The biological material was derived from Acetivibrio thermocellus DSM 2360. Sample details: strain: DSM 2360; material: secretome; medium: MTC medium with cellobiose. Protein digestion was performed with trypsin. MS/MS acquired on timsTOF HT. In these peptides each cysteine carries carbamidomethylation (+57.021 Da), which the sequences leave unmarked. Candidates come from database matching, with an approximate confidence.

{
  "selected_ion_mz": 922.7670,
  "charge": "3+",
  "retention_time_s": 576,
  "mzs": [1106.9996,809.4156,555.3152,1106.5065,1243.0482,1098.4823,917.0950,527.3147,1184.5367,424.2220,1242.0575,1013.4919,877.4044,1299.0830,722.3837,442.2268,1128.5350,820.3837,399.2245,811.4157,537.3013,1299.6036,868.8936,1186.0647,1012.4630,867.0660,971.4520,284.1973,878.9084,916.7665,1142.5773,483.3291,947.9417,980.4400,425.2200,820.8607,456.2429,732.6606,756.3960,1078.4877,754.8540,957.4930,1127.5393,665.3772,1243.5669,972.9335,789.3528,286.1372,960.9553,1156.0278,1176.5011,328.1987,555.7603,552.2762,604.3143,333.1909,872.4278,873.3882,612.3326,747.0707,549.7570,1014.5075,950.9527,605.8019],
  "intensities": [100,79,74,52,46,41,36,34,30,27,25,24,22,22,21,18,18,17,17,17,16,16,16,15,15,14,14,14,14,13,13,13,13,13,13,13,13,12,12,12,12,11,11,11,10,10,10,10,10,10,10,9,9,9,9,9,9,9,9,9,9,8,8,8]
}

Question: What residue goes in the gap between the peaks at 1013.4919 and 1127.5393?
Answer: That is a gap of 114.0474, so it matches asparagine (N) (residue mass 114.0429).

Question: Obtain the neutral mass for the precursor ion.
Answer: With 1.00728 as the proton mass, (m/z − 1.00728) × 3 = 2765.279 Da.

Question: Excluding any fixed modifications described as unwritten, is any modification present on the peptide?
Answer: No, nothing to report.

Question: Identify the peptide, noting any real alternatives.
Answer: GLLDGVGMQSHINADMNGFSGIQNYK (99%)

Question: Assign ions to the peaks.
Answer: b3 284.1973, LDG internal 286.1372, y5 2+ 333.1909, b4 399.2245, y3 424.2220, b5 456.2429, b6-H2O 537.3013, y4 552.2762, b6 555.3152, y10-NH3 2+ 555.7603, b7 612.3326, y6 722.3837, b15 2+ 754.8540, y7 809.4156, b16 2+ 820.3837, b17-NH3 2+ 868.8936, b17 2+ 877.4044, p-H2O 3+ 916.7665, p-NH3 3+ 917.0950, y18 2+ 1012.4630, y9 1013.4919, b11-NH3 1078.4877, y20 2+ 1106.5065, y20 2+ isotope 1106.9996, y10 1127.5393, y21 2+ 1156.0278, y22 2+ 1184.5367, y23 2+ 1242.0575

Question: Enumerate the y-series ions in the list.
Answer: y3, y4, y5, y6, y7, y9, y10, y18, y20, y21, y22 and y23.